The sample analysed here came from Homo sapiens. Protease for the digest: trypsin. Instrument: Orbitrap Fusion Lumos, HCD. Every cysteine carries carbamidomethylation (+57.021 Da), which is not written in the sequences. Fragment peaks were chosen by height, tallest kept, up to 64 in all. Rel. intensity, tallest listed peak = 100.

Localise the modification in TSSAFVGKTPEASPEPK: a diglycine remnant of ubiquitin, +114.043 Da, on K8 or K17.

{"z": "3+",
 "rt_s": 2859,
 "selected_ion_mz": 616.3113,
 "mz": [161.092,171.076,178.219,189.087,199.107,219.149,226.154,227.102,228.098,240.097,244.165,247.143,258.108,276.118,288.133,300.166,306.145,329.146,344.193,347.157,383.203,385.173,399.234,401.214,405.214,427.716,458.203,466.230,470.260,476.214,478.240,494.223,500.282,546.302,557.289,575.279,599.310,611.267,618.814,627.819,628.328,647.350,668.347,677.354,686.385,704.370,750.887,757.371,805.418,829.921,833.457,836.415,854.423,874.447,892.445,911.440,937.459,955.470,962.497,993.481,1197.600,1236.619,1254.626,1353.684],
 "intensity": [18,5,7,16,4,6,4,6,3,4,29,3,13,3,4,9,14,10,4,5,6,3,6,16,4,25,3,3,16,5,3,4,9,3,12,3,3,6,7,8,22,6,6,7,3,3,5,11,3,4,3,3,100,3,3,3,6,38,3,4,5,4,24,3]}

The residue carrying it is K8: TSSAFVGK[GG]TPEASPEPK. Checked against y2 at 244.165, y8 at 854.423 and y9 at 955.470: K8 fits, no fit for K17.

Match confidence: very strong, 99%
Marked peaks:
y2 244.165
y4 470.260
y5 557.289
y6 628.328
y7 757.371
y8 854.423
y8 2+ 427.716
y9 955.470
y9 2+ 478.240
y10 1197.600
y10 2+ 599.310
y11 1254.626
y11 2+ 627.819
y12 2+ 677.354
y13 2+ 750.887
y15 2+ 829.921
b2 189.087
b3 276.118
b4 347.157
b5 494.223
b8 892.445
y2-H2O 226.154
y8-H2O 836.415
y9-H2O 937.459
y11-H2O 1236.619
y11-H2O 2+ 618.814
y12-H2O 2+ 668.347
b2-H2O 171.076
b3-H2O 258.108
b4-H2O 329.146
b5-H2O 476.214
b6-H2O 575.279
b8-H2O 874.447
a2 161.092
a5 466.230
int TP 199.107
int FV-CO 219.149
int PE 227.102
int FV 247.143
int SAF-H2O 288.133
int GK[GG] 300.166
int SAF 306.145
int K[GG]T 344.193
int GK[GG]T-H2O 383.203
int PEAS 385.173
int VGK[GG] 399.234
int GK[GG]T 401.214
int SAFV 405.214
int VGK[GG]T 500.282
int FVGK[GG] 546.302
int PEASPE 611.267